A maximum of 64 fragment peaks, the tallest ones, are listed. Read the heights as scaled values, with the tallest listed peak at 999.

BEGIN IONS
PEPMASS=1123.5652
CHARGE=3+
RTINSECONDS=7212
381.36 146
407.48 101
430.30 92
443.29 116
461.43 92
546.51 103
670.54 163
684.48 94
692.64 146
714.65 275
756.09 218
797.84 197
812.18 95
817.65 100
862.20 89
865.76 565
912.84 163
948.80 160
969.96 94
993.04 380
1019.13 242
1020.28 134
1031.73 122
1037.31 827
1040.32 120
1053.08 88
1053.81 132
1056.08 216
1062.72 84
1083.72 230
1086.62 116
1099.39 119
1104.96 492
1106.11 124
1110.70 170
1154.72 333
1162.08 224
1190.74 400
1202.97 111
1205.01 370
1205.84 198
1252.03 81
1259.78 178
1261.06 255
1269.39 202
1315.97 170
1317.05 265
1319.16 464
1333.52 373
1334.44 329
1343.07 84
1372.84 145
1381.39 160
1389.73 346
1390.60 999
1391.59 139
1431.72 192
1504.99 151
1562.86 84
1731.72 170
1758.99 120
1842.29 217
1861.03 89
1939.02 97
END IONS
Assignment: SFQDILEQTAAQVDALQGHLQQMEQEALVK
ID confidence: 90%
Modifications: none | Elemental formula: C145H234N40O50S | Calculated mass: 3367.6718 Da | Matched intensity: 16% | Backbone bonds with an ion: 7 of 29 | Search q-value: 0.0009 | Protein: Microtubule-actin cross-linking factor 1, isoforms 1/2/3/4/5 (MACF1, Q9UPN3) | Taxon: Homo sapiens | Residues the ladder does not order: S1-I5, E7-Q8, A10-V13, D14-Q17, G18-H19, L20-K30
Peak annotations: y11 = 1317.05, y13^2+ = 756.09, y17^2+ = 969.96, y22^2+ = 1205.01, y24^2+ = 1333.52, y25^2+ = 1389.73, b9 = 1062.72, b4-NH3 = 461.43, b12-NH3 = 1315.97, b22-H2O^2+ = 1202.97

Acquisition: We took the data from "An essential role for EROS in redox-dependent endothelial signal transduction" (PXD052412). Sample: Homo sapiens. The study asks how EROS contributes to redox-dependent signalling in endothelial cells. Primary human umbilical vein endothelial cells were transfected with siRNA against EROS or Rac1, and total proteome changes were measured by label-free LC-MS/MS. The sample: strain: HUVEC; material: cells. Digest: trypsin. MS/MS on LTQ Orbitrap Elite, fragmentation by CID. Fragment m/z values are accurate only to about 0.5.